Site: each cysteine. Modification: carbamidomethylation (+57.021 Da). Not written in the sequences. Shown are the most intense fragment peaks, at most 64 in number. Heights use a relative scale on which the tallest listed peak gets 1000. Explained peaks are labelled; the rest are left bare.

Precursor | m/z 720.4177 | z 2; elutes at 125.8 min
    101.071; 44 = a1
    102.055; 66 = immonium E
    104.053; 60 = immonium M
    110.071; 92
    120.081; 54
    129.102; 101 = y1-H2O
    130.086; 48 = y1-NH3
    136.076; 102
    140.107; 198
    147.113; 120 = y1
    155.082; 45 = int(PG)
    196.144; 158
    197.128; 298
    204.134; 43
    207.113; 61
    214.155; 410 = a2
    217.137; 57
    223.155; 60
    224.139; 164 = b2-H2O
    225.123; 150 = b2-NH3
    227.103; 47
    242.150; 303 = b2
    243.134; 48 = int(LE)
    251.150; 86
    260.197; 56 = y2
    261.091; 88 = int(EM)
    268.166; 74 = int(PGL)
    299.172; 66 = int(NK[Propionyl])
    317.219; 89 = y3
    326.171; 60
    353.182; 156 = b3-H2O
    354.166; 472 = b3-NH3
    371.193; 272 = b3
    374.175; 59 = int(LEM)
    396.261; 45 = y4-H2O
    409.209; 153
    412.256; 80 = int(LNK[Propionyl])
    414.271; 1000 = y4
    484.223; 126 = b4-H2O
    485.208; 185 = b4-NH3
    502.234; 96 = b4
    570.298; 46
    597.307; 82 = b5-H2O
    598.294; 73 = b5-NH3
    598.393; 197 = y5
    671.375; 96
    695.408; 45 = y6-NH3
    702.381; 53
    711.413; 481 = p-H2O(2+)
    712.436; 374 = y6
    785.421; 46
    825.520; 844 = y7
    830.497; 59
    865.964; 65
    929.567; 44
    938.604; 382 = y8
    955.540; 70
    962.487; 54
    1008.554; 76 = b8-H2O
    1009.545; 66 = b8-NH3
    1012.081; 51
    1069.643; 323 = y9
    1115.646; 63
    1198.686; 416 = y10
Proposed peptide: QLEMILNK[Propionyl]PGLK
Estimated probability: 90%
Competing matches: none found
Mods: propionylation on K8 | Error: -0.6 ppm | Matched intensity: 79% | Backbone bonds with an ion: 10 of 11 | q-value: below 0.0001 | Order taken from the database: Q1-L2

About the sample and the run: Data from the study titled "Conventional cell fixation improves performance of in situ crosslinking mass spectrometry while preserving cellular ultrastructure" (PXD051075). The study covers Escherichia coli and Homo sapiens. The sample: strain: A549; material: cells; treatment: 4% formaldehyde fixation; dose: 1 mM labeling reagent; time: 30 min labeling; medium: Ham's F-12K with 10% FBS. The digest was prepared with trypsin. Acquisition: HCD on Orbitrap Eclipse.